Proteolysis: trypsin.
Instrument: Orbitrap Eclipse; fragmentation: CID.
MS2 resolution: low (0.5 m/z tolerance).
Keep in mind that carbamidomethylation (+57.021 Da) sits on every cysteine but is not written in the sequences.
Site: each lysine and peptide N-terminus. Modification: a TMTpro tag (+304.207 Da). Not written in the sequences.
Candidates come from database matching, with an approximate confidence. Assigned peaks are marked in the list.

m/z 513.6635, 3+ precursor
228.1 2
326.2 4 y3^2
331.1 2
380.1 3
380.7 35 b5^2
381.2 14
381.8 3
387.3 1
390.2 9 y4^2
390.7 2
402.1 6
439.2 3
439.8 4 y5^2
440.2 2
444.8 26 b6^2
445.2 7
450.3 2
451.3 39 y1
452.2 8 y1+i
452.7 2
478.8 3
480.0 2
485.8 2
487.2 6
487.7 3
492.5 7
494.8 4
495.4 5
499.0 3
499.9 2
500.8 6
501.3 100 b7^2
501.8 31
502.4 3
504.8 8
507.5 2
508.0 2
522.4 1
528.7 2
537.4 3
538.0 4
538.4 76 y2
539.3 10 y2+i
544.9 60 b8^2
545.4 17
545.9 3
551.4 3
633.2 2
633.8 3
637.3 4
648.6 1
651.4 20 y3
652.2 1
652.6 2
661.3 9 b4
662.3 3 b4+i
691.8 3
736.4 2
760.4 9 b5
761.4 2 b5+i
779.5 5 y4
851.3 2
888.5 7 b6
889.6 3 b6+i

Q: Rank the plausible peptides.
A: AATLVQISK
Reliability: 0.99

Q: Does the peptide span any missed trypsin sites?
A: It has none.